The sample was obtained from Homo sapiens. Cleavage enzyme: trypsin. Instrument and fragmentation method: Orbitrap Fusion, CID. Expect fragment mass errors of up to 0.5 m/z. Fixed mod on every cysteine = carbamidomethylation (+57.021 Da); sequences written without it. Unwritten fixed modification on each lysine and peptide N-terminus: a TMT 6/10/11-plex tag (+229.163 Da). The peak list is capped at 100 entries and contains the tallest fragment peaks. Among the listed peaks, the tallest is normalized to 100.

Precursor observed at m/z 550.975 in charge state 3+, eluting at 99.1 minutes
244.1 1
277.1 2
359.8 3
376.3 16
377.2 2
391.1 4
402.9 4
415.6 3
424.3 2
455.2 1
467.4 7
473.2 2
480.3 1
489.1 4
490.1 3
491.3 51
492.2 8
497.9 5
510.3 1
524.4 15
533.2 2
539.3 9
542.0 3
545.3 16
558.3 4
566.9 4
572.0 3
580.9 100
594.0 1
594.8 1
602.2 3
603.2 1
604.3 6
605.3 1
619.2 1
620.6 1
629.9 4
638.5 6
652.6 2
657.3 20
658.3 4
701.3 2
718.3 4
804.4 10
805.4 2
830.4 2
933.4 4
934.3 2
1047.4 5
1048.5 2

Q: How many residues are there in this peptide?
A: Residue count: 10.

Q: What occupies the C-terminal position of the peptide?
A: Lysine, K.

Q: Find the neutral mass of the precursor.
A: Take the m/z, subtract 1.00728, multiply what remains by 3, and you get 1649.903 Da.

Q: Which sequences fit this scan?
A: QEAVFENLDK
Reliability: near certain, 99%

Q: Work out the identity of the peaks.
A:
y(4)²⁺ 359.8
y(1) 376.3
y(1) iso1 377.2
b(5)²⁺ 402.9
b(6)²⁺ 467.4
y(2)-H2O 473.2
y(2) 491.3
y(2) iso1 492.2
y(6)²⁺ 497.9
b(7)²⁺ 524.4
p-H2O³⁺ 545.3
b(3) 558.3
b(8)²⁺ 580.9
y(3) 604.3
y(3) iso1 605.3
b(4) 657.3
b(4) iso1 658.3
y(4)-NH3 701.3
y(4) 718.3
b(5) 804.4
b(5) iso1 805.4
b(6) 933.4
b(6) iso1 934.3
b(7) 1047.4
b(7) iso1 1048.5

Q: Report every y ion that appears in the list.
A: y1, y2, y3, y4 and y6.

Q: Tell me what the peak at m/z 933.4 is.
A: m/z 933.4 = b(6); the first 6 residues (QEAVFE), charge 1+.

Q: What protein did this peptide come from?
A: Sulfide:quinone oxidoreductase, mitochondrial (SQOR, Q9Y6N5), residues 271 to 280.